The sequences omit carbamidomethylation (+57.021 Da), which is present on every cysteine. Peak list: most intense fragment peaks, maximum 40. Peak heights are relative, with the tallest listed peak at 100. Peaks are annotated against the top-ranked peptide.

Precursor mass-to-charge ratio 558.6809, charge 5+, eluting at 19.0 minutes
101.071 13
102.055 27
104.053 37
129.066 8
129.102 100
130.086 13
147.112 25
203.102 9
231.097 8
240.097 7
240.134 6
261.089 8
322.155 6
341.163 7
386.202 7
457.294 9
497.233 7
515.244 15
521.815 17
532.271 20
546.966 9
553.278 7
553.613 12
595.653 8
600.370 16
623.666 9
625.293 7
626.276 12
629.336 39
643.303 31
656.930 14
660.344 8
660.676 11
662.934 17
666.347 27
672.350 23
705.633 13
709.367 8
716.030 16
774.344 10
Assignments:
m/z 147.112: y1
m/z 600.370: y5
m/z 457.294: y8^2
m/z 521.815: y9^2
m/z 595.653: y15^3
m/z 629.336: y16^3
m/z 672.350: y17^3
m/z 716.030: y18^3
m/z 386.202: b3
m/z 515.244: b4
m/z 643.303: b5
m/z 322.155: b5^2
m/z 774.344: b6
m/z 129.102: y1-H2O
m/z 130.086: y1-NH3
m/z 240.134: b2-NH3
m/z 497.233: b4-H2O
m/z 625.293: b5-H2O
m/z 626.276: b5-NH3
m/z 203.102: int(ET-CO)
m/z 231.097: int(ET)
m/z 261.089: int(ME)
m/z 101.071: imm. Q
m/z 102.055: imm. E
m/z 104.053: imm. M
Proposed sequence: KQEEQMETEQQNKDEGKKPEVKK isolated at M+1
P(correct): 0.85
Mods: none | Formula: C115H194N34O44S | Explained intensity: 73% | Species: Homo sapiens

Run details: The sample analysed here came from Homo sapiens. Conditions of this sample: method: strong cation exchange fractionation; extract: strong cation exchange peptide fraction; fraction: SCX fraction 5. Digestion: trypsin. MS2 fragmentation method: HCD.